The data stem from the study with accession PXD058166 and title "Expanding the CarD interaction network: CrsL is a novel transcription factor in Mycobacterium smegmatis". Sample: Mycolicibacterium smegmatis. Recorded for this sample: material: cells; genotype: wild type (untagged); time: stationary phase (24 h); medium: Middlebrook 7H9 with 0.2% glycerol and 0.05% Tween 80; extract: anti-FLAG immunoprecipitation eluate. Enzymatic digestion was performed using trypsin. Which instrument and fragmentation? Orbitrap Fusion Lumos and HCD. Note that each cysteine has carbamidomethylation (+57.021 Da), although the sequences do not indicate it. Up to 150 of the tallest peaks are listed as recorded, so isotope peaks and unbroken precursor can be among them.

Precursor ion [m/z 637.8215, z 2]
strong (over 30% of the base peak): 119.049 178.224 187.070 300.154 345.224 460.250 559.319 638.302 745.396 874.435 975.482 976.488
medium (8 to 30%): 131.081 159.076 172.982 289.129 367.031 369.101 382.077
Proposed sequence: DALTEWVDAVR - very high
PTMs: none | Formula: C56H87N15O19 | Calculated monoisotopic mass: 1273.6303 Da | Error: -1.4 ppm | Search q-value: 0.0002 | Order not fixed by the main ion series: D1-A2, A9-R11
Fragment annotation: 159.076 (a2) | 187.070 (b2) | 300.154 (b3) | 345.224 (y3) | 460.250 (y4) | 559.319 (y5) | 745.396 (y6) | 874.435 (y7) | 975.482 (y8) | 976.488 (y8 13C)